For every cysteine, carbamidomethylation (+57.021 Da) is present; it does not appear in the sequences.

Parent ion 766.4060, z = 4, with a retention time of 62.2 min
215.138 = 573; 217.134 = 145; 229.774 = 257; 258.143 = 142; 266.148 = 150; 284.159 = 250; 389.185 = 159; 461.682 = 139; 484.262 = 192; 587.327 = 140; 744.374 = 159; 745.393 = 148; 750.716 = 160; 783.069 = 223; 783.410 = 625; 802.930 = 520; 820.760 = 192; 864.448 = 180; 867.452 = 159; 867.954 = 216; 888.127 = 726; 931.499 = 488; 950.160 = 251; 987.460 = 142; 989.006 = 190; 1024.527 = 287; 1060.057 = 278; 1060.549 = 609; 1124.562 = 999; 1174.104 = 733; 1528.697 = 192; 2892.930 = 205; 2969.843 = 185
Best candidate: LTSVAMLVEAADKEGEVFSGPVYLRPQR (90%)
Modifications: none | Elemental formula: C136H220N36O42S | Calculated monoisotopic mass: 3061.5907 Da | Backbone bonds with an ion: 12 of 27 | Organism: Toxoplasma gondii | Observed mass: 3061.595 Da | Stretches of unproven order: L1-T2, S3-V4, G15-R28
Fragment assignments:
- 215.138: b2
- 258.143: int KE
- 284.159: b3-H2O
- 389.185: int SVAM
- 783.069: y21+++
- 802.930: y14++
- 820.760: y22+++
- 864.448: y23+++
- 867.452: y15++
- 867.954: y15++ 13C
- 888.127: y24+++
- 931.499: y16++
- 950.160: y26+++
- 989.006: y17++
- 1024.527: y18++
- 1060.057: y19++
- 1124.562: y20++
- 1174.104: y21++

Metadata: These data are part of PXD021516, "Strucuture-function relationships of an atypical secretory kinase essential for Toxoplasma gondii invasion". In terms of species, the sample is from Toxoplasma gondii GT1. The digest was prepared with trypsin. Measurements were performed with Q Exactive Plus as the instrument.